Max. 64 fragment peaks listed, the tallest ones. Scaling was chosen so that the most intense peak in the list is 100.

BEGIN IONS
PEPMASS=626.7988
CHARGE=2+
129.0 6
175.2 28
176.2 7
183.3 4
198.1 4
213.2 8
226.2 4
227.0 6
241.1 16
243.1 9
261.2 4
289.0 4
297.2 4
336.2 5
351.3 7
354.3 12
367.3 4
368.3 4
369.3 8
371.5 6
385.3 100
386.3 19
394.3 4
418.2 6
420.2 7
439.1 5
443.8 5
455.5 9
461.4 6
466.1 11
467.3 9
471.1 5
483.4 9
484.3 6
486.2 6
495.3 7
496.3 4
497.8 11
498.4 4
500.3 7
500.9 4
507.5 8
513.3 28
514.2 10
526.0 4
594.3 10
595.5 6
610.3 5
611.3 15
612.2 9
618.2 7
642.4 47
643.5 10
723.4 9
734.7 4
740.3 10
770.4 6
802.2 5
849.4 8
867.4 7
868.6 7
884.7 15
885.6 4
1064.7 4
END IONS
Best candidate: unassigned

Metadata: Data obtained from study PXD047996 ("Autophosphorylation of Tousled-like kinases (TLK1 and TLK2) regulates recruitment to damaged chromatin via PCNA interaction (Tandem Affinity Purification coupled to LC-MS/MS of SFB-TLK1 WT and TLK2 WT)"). Sample organism: Homo sapiens. SFB-tagged bait transfected into HEK293T; streptavidin then S-protein tandem affinity purification; short in-gel trypsin digestion; C18 nanoLC (Xselect CSH, 100 min) on Orbitrap Fusion, top-10 DDA with HCD, ion-trap MS2. Experimental condition: strain: HEK293T; material: cell lysate, soluble fraction; genotype: overexpression of SFB-tagged TLK1 wild type; treatment: bait SFB-TLK1; time: 24 hours after transfection; medium: DMEM with 10% fetal bovine serum; extract: tandem affinity purification (streptavidin, S-protein). For these measurements the instrument was Orbitrap Fusion. Expect fragment mass errors of up to 0.5 m/z.